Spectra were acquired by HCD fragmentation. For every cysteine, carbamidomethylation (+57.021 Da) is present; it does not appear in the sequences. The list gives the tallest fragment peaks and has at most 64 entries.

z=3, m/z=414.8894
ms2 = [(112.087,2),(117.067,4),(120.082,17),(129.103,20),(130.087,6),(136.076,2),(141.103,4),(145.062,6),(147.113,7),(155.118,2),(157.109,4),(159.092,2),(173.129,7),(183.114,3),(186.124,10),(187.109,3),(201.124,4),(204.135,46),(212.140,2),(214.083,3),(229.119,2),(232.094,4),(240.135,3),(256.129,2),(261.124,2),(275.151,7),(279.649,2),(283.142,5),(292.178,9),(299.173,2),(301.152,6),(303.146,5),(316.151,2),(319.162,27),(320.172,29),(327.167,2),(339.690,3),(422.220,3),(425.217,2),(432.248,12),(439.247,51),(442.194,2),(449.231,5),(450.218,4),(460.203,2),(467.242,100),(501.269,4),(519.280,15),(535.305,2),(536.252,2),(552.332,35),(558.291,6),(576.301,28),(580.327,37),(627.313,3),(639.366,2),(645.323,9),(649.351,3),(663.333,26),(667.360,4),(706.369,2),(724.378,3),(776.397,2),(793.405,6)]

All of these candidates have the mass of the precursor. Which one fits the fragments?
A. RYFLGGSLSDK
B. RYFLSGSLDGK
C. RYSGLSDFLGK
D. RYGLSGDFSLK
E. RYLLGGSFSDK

Best fit: B
Per candidate, the matched b and y ions number 6 for A, 12 for B, 3 for C, 2 for D and 2 for E.

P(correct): 99%
Peak assignments: 467.242 is b3+; 439.247 is a3+; 204.135 is y2+; 580.327 is b4+; 552.332 is a4+; 320.172 is b2+; 576.301 is y6+; 319.162 is y3+; 663.333 is y7+; 129.103 is y1-H2O+; 120.082 is imm. F; 519.280 is y5+; 432.248 is y4+; 186.124 is y2-H2O+; 645.323 is y7-H2O+; 292.178 is a2+; 173.129 is int LS-CO; 147.113 is y1+; 145.062 is int SG; 793.405 is b7-H2O+; 130.087 is y1-NH3+; 558.291 is y6-H2O+; 301.152 is y3-H2O+; 303.146 is b2-NH3+; 449.231 is b3-H2O+; 201.124 is int LS; 117.067 is int SG-CO; 667.360 is b5+; 232.094 is int SGS; 450.218 is b3-NH3+; 501.269 is y5-H2O+; 187.109 is y2-NH3+; 649.351 is b5-H2O+; 724.378 is b6+; 214.083 is int SGS-H2O; 183.114 is int LS-H2O; 136.076 is imm. Y; 112.087 is imm. R-NH3; 229.119 is int LD; 706.369 is b6-H2O+; 639.366 is a5+; 316.151 is int SLD; 279.649 is y6-H2O++